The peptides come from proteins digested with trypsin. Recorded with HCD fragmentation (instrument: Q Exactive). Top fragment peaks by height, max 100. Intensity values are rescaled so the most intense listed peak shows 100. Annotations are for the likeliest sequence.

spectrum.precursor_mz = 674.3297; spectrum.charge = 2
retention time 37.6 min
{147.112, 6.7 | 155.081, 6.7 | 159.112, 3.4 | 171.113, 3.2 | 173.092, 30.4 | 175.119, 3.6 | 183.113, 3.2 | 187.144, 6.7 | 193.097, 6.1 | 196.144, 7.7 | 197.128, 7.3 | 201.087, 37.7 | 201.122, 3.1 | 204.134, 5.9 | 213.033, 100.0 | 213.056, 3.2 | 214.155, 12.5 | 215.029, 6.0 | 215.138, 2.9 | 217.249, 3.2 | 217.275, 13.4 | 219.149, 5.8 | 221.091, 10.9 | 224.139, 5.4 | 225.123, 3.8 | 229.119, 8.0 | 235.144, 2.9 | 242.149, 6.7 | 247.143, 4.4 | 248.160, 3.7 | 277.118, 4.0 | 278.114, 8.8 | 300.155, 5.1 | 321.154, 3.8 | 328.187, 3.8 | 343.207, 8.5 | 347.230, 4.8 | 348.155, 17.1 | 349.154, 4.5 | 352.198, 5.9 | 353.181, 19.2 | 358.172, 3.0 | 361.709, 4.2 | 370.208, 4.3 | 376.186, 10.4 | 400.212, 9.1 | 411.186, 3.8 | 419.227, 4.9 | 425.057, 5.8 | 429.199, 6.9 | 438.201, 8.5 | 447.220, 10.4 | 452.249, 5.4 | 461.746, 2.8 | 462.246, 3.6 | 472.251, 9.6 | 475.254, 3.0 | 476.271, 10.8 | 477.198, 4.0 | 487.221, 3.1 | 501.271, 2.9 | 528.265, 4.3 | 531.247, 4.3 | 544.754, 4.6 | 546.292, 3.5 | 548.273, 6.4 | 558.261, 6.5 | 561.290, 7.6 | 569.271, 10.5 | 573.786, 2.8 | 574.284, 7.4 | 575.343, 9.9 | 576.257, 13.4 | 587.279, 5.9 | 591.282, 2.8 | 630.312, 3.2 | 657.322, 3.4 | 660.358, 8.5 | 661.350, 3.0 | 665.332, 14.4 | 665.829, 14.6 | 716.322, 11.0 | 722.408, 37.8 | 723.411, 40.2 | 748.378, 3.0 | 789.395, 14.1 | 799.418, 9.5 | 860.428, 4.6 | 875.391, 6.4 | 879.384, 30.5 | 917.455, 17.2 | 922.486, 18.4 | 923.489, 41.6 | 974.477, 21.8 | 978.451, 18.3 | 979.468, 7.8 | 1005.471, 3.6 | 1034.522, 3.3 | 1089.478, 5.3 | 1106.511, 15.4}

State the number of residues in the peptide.
Residue count: 11.

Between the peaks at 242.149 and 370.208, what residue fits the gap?
They sit 128.059 apart, and that matches glutamine (Q) (residue mass 128.059).

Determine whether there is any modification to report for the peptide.
No, there is none to report.

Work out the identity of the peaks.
{"y1": 175.119, "a2": 214.155, "b2-H2O": 224.139, "b2-NH3": 225.123, "b2": 242.149, "y3": 343.207, "b3-H2O": 352.198, "b3-NH3": 353.181, "b3": 370.208, "b4-NH3": 452.249, "y4": 472.251, "y9-H2O++": 544.754, "y5-H2O": 569.271, "y5": 587.279, "p-H2O++": 665.332, "p-H2O++ 13C": 665.829, "y6": 716.322, "y7": 879.384, "y8": 978.451, "y9-NH3": 1089.478, "y9": 1106.511}

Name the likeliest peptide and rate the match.
QIQVYEDEPAR (99%)